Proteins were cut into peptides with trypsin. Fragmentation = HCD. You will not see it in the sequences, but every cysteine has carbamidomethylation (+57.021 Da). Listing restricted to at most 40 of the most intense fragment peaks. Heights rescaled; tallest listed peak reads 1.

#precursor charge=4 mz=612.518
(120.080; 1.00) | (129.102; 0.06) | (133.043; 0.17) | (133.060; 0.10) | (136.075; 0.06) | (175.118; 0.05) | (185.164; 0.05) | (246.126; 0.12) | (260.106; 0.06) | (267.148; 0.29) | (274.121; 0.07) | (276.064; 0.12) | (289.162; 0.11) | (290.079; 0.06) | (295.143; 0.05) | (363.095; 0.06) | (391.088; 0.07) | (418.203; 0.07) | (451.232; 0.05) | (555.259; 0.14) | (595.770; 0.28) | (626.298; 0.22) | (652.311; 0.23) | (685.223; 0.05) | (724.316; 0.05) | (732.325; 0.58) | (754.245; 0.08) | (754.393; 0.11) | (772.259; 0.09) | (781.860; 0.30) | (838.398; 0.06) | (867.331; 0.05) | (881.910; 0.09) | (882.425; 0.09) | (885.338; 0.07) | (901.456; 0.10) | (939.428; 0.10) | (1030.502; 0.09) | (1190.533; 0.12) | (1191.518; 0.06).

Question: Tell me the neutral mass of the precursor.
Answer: 2446.043 Da [(m/z − 1.00728) × 4].

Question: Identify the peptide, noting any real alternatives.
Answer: FFDCDSLVCLCEFKAHENR
P(correct): 99%

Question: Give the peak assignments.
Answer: 120.080: imm. F; 133.043: imm. C(cam); 175.118: y1; 246.126: internal CL-CO; 260.106: internal VC; 267.148: a2; 274.121: internal CL; 276.064: internal DC; 289.162: y2; 290.079: internal CE; 295.143: b2; 363.095: internal CDS; 391.088: internal DCD; 418.203: y3; 451.232: y7++; 555.259: y4; 595.770: y9++; 626.298: y5; 652.311: y10++; 685.223: b5; 732.325: y11++; 754.245: b6-H2O; 754.393: y6; 772.259: b6; 781.860: y12++; 838.398: y13++; 867.331: b7-H2O; 881.910: y14++; 885.338: b7; 901.456: y7; 939.428: y15++; 1030.502: y8; 1190.533: y9

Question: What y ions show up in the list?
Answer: y1, y2, y3, y4, y5, y6, y7, y8, y9, y10, y11, y12, y13, y14 and y15.

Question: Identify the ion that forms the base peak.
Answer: That peak, m/z 120.080, is imm. F: the immonium ion of phenylalanine.

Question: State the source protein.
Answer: p21-activated protein kinase-interacting protein 1 (PAK1IP1, Q9NWT1), residues 229 to 247.

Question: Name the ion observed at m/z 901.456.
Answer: m/z 901.456, ion y7, the last 7 residues (FKAHENR), charge 1+.